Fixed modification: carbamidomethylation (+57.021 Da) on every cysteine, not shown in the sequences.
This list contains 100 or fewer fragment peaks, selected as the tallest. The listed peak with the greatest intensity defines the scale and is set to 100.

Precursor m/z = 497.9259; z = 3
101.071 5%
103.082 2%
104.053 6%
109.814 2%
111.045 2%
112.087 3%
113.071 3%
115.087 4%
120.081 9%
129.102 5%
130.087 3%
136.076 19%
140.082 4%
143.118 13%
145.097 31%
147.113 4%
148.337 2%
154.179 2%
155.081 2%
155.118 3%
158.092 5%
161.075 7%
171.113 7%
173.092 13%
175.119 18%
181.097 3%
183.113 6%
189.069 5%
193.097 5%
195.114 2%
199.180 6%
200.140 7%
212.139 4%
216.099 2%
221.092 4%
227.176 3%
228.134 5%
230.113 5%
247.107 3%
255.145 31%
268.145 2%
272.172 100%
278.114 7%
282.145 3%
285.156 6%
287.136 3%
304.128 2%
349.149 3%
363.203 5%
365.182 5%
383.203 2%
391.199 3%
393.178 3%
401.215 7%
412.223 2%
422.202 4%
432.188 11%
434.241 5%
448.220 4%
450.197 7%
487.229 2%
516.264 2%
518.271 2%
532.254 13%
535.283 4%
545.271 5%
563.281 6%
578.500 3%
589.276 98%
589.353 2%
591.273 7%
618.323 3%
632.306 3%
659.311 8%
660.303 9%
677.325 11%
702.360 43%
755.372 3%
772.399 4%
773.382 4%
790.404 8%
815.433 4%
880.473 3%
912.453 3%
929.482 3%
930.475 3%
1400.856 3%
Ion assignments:
| m/z | ion |
|---|---|
| 175.119 | y1 +R |
| 272.172 | y2 +P |
| 401.215 | y3 +E |
| 532.254 | y4 +M |
| 589.276 | y5 +G |
| 702.360 | y6 +L |
| 929.482 | y8 +NI |
| 173.092 | b2 +TA |
| 230.113 | b3 +G |
| 393.178 | b4 +Y |
| 450.197 | b5 +G |
| 563.281 | b6 +I |
| 677.325 | b7 +N |
| 790.404 | b8 +I |
| 158.092 | y1-NH3 |
| 255.145 | y2-NH3 |
| 383.203 | y3-H2O |
| 912.453 | y8-NH3 |
| 155.081 | b2-H2O |
| 432.188 | b5-H2O |
| 545.271 | b6-H2O |
| 659.311 | b7-H2O |
| 660.303 | b7-NH3 |
| 772.399 | b8-H2O |
| 773.382 | b8-NH3 |
| 145.097 | a2 |
| 365.182 | a4 |
| 422.202 | a5 |
| 143.118 | internal GI-CO |
| 161.075 | internal GM-CO |
| 171.113 | internal GI |
| 189.069 | internal GM |
| 193.097 | internal GY-CO |
| 199.180 | internal IL-CO |
| 200.140 | internal IN-CO |
| 221.092 | internal GY |
| 227.176 | internal IL |
| 228.134 | internal IN |
| 278.114 | internal GYG |
| 285.156 | internal GIN |
| 349.149 | internal AGYG |
| 391.199 | internal GYGI |
| 448.220 | internal YGIN |
| 104.053 | Imm-M |
| 112.087 | Imm-R-NH3 |
| 136.076 | Imm-Y |
Proposed peptide: TAGYGINILGMEPR
Assignment confidence: 99%
Mods: none | Formula: C65H106N18O20S | Monoisotopic mass: 1490.7551 Da | Intensity explained: 80% | Protein: Complement component C9 (c9, A0A1S3LT49) | Species: Salmo salar | Order not shown by the fragments: T1-A2

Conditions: The sample under study is from Salmo salar. Conditions of this sample: material: blood serum. For digestion, trypsin was used. Which instrument and fragmentation? Q Exactive and HCD.